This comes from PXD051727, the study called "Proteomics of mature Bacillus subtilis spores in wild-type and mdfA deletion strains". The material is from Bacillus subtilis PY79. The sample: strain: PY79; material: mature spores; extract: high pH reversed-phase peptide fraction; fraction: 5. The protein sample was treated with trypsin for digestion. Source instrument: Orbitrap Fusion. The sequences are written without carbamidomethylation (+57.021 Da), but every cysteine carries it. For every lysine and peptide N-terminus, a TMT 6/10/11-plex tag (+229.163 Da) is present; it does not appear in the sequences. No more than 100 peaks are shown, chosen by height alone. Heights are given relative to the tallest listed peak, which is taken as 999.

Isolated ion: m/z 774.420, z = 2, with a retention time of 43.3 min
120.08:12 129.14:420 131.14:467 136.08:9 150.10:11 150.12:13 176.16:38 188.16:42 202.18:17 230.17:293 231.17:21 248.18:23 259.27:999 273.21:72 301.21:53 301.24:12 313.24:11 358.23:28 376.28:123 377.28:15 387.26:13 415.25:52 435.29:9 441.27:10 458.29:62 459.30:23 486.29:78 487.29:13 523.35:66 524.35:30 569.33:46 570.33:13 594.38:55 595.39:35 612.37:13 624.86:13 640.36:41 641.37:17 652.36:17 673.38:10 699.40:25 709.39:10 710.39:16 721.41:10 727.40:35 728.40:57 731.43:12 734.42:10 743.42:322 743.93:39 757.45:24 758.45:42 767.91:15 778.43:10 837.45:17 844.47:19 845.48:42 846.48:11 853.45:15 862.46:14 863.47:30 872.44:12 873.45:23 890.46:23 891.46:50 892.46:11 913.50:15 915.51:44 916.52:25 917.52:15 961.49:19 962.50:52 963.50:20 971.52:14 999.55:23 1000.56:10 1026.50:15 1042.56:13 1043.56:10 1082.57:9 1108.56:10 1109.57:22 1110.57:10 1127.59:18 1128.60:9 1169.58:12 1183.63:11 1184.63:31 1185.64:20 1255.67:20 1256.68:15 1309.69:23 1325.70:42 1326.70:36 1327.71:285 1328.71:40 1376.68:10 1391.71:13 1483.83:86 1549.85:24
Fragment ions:
376.28  y1 +K
523.35  y2 +F
594.38  y3 +A
757.45  y4 +Y
844.47  y5 +S
915.51  y6 +A
301.21  b1 +A
358.23  b2 +G
415.25  b3 +G
486.29  b4 +A
1183.63  y10-CH4SO
569.33  b5-CH4SO
640.36  b6-CH4SO
727.40  b7-CH4SO
890.46  b8-CH4SO
961.49  b9-CH4SO
1108.56  b10-CH4SO
273.21  a1
387.26  a3
458.29  a4
120.08  F immonium
136.08  Y immonium
230.17  whole tag
129.14  reporter
131.14  reporter
231.17  whole tag isotope
377.28  y1 isotope
459.30  a4 isotope
487.29  b4 isotope
524.35  y2 isotope
570.33  b5-CH4SO isotope
595.39  y3 isotope
641.37  b6-CH4SO isotope
916.52  y6 isotope
917.52  y6 2nd isotope
Peptide: AGGAM(+15.99)ASYAFK
Match probability: 99%
Mods: oxidation on M5
Intensity explained: 44%
Protein: UPF0340 protein YwlG (ywlG, P39157)
Taxon: Bacillus subtilis
Measured neutral mass: 1546.825 Da
Residues whose order the peaks leave open: none